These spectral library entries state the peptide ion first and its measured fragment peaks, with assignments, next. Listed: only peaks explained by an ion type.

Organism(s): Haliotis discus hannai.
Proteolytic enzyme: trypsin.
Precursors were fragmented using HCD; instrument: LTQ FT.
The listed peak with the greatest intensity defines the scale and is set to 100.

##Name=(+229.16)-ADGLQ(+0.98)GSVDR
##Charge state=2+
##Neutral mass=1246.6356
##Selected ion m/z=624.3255
picco 175.1188: 100 (y1), picco 230.1699: 94 (cleaved tag), picco 416.2336: 54 (b2)
picco 832.4140: 48 (y8), picco 586.3392: 36 (b4), picco 533.2674: 32 (y5)
picco 301.2069: 22 (b1), picco 473.2552: 22 (b3), picco 158.0922: 21 (y1-NH3)
picco 859.4335: 20 (b7), picco 273.2119: 19 (a1), picco 273.1189: 18 (y2-NH3)
picco 558.3438: 17 (a4), picco 1073.5282: 15 (b9), picco 662.3093: 14 (y6)
picco 772.4046: 12 (b6), picco 715.3823: 9 (b5), picco 615.3187: 9 (p-H2O++)
picco 947.4420: 8 (y9), picco 831.4413: 7 (a7), picco 841.4240: 7 (b7-H2O)
picco 187.0710: 6 (internal Q(+0.98)G), picco 644.2994: 6 (y6-H2O)
How sure: 0.99

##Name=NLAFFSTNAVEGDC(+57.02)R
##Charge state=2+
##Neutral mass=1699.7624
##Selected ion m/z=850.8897
picco 335.1489: 100 (y2), picco 228.1339: 88 (b2), picco 299.1709: 58 (b3)
picco 200.1390: 49 (a2), picco 120.0809: 28 (imm(F)), picco 1108.4666: 24 (y10)
picco 175.1187: 22 (y1), picco 507.1974: 21 (y4), picco 211.1073: 21 (b2-NH3)
picco 1255.5356: 18 (y11), picco 636.2393: 16 (y5), picco 282.1443: 13 (b3-NH3)
picco 1402.6052: 12 (y12), picco 920.3871: 12 (y8), picco 735.3072: 11 (y6)
picco 286.1391: 11 (internal VEG), picco 281.1602: 9 (b3-H2O), picco 318.1225: 9 (y2-NH3)
picco 1021.4337: 9 (y9), picco 806.3433: 8 (y7), picco 219.1125: 8 (internal AF)
picco 191.1175: 8 (internal AF-CO), picco 374.1664: 6 (internal STNA), picco 271.1757: 5 (a3)
picco 158.0921: 5 (y1-NH3), picco 1473.6394: 5 (y13), picco 171.1124: 5 (internal AV)
picco 143.1177: 4 (internal AV-CO), picco 490.1707: 4 (y4-NH3), picco 903.3647: 4 (y8-NH3)
picco 446.2396: 3 (b4)
How sure: 0.99